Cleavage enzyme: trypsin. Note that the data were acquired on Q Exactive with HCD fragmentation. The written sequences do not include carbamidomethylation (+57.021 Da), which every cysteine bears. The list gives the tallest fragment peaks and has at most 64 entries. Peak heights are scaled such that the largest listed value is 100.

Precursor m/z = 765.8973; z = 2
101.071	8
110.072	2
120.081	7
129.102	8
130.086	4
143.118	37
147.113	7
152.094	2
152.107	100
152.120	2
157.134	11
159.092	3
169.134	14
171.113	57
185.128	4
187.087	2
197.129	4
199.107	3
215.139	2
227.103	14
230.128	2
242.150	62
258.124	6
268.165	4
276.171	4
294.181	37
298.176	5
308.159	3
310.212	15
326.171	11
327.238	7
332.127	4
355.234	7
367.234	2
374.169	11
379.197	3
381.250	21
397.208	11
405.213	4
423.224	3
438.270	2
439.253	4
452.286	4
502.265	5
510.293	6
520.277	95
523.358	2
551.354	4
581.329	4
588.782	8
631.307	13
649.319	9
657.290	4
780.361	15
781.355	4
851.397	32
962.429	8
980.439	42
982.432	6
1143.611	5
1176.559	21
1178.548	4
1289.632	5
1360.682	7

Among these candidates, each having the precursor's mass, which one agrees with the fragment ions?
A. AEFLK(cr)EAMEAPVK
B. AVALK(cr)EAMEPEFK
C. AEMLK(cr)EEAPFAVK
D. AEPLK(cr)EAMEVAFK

Answer B: AVALK(cr)EAMEPEFK.

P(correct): 0.99
Marked peaks: 147.113 y1, 294.181 y2, 423.224 y3, 520.277 y4, 649.319 y5, 780.361 y6, 851.397 y7, 980.439 y8, 1176.559 y9, 588.782 y9^2, 1360.682 y11, 171.113 b2, 242.150 b3, 355.234 b4, 551.354 b5, 129.102 y1-H2O, 130.086 y1-NH3, 276.171 y2-H2O, 405.213 y3-H2O, 502.265 y4-H2O, 631.307 y5-H2O, 962.429 y8-H2O, 143.118 a2, 327.238 a4, 523.358 a5, 157.134 int AL-CO, 185.128 int AL, 199.107 int EP-CO, 227.103 int EP, 298.176 int K(cr)E-CO, 308.159 int K(cr)E-H2O, 310.212 int LK(cr), 326.171 int K(cr)E, 332.127 int EAM, 374.169 int PEF, 379.197 int K(cr)EA-H2O, 381.250 int ALK(cr), 397.208 int K(cr)EA, 439.253 int LK(cr)E, 510.293 int ALK(cr)E, 120.081 imm F